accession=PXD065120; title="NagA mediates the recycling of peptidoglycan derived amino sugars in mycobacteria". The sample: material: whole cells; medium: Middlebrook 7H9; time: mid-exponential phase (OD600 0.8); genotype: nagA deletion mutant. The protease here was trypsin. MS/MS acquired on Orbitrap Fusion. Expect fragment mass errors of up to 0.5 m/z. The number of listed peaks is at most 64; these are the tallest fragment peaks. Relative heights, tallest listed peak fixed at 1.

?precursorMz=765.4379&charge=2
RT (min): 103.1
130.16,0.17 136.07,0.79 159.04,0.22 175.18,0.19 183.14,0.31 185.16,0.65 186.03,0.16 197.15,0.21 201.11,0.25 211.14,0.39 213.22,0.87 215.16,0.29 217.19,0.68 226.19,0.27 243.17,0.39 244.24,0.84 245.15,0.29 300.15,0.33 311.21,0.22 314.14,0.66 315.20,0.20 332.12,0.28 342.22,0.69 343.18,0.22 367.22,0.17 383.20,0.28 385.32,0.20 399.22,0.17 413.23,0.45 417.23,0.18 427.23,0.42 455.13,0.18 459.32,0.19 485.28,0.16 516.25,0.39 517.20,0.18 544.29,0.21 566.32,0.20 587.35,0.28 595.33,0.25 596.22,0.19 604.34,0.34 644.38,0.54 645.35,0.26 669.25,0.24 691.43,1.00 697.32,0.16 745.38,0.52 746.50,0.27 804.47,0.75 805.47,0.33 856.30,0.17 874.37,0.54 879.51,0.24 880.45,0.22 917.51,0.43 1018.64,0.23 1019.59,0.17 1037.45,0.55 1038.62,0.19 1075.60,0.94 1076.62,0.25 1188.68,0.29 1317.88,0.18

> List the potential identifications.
{"VLELGTLISGPFAGR": 0.99}

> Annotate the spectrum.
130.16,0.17[?] 136.07,0.79[?] 159.04,0.22[?] 175.18,0.19[y1] 183.14,0.31[?] 185.16,0.65[a2] 186.03,0.16[?] 197.15,0.21[?] 201.11,0.25[?] 211.14,0.39[?] 213.22,0.87[b2] 215.16,0.29[y2-17] 217.19,0.68[?] 226.19,0.27[?] 243.17,0.39[?] 244.24,0.84[?] 245.15,0.29[?] 300.15,0.33[?] 311.21,0.22[?] 314.14,0.66[a3] 315.20,0.20[?] 332.12,0.28[?] 342.22,0.69[b3] 343.18,0.22[?] 367.22,0.17[?] 383.20,0.28[?] 385.32,0.20[?] 399.22,0.17[?] 413.23,0.45[?] 417.23,0.18[?] 427.23,0.42[?] 455.13,0.18[?] 459.32,0.19[y9^2] 485.28,0.16[?] 516.25,0.39[?] 517.20,0.18[?] 544.29,0.21[?] 566.32,0.20[?] 587.35,0.28[y6-17] 595.33,0.25[b6-18] 596.22,0.19[?] 604.34,0.34[y6] 644.38,0.54[?] 645.35,0.26[?] 669.25,0.24[?] 691.43,1.00[y7] 697.32,0.16[?] 745.38,0.52[?] 746.50,0.27[?] 804.47,0.75[y8] 805.47,0.33[y8 iso1] 856.30,0.17[?] 874.37,0.54[?] 879.51,0.24[?] 880.45,0.22[?] 917.51,0.43[y9] 1018.64,0.23[y10] 1019.59,0.17[y10 iso1] 1037.45,0.55[?] 1038.62,0.19[?] 1075.60,0.94[y11] 1076.62,0.25[y11 iso1] 1188.68,0.29[y12] 1317.88,0.18[y13]

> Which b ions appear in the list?
b2 and b3.